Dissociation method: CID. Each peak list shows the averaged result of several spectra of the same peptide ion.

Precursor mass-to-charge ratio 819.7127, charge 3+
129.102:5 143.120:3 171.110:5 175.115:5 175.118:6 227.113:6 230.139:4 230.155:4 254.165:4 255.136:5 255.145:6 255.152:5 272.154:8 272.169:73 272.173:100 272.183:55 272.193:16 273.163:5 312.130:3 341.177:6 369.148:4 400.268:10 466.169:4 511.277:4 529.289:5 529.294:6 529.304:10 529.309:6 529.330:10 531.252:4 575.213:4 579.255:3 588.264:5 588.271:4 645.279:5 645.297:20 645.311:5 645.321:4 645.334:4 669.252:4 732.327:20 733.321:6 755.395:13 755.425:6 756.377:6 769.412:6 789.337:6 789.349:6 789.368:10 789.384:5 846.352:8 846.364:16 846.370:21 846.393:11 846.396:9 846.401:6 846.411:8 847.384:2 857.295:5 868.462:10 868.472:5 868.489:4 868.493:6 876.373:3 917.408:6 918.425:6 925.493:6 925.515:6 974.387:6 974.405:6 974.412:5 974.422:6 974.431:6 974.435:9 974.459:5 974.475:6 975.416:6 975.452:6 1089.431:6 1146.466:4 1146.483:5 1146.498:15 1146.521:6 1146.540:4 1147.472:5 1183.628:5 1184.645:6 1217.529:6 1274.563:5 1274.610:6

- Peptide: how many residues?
  It contains 29 residues.

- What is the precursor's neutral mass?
  Taking the proton mass 1.00728 off the m/z and then multiplying by 3 gives 2456.116 Da.

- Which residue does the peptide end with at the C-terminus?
  R, arginine.

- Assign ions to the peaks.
  175.118: y1 +R, 272.173: y2 +P, 531.252: y5 +GSD, 588.271: y6 +G, 645.297: y7 +G, 732.327: y8 +S, 789.349: y9 +G, 846.370: y10 +G, 917.408: y11 +A, 974.431: y12 +G, 1089.431: y13 +D, 1146.483: y14 +G, 1217.529: y15 +A, 1274.563: y16 +G, 171.110: b2 +VA, 272.154: b3 +T, 400.268: b4 +K, 529.294: b5 +E, 755.395: b7 +PE, 868.472: b8 +L, 925.493: b9 +G, 1183.628: b13, 254.165: y2-H2O, 255.145: y2-NH3, 511.277: b5-H2O, 143.120: a2, 733.321: y8 iso1, 918.425: y11 iso1, 1184.645: b13 iso1

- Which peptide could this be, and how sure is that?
  VATKEPELGGGGSGAGDGAGGSGGGSDPR, confident

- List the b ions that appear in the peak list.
  b2, b3, b4, b5, b7, b8, b9 and b13.

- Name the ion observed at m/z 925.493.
  m/z 925.493 represents b9, namely the first 9 residues (VATKEPELG), charge 1+.